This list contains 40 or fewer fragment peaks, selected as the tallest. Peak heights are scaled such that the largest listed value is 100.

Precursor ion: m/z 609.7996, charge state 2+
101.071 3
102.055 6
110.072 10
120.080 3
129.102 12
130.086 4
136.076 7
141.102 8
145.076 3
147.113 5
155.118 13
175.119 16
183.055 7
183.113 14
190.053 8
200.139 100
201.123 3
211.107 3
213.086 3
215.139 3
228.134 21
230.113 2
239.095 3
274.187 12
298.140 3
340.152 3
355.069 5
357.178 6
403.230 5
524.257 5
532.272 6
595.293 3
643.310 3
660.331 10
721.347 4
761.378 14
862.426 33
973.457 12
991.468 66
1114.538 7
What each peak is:
  101.071 immonium Q
  102.055 immonium E
  175.119 y1
  200.139 a2
  211.107 b2-17
  228.134 b2
  230.113 int. TQ
  274.187 y2
  340.152 b3-17
  357.178 b3
  403.230 y3
  532.272 y4
  643.310 y5-17
  660.331 y5
  761.378 y6
  862.426 y7
  973.457 y8-18
  991.468 y8
Peptide: NIETTQEEVR
Reliability: 99%
Modified residues: none
Precursor mass error: -3.4 ppm
Share of listed intensity explained: 71%
Cleavages seen: 8 of 9
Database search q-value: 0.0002
From protein: U5 small nuclear ribonucleoprotein 200 kDa helicase (Brr2, Q9VUV9)
Location: 638-647
Species: Drosophila melanogaster
Order not shown by the fragments: N1-I2

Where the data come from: In terms of species, the sample is from Drosophila melanogaster. Digestion: trypsin. Mass spectrometer: Q Exactive. Fragmentation method: HCD.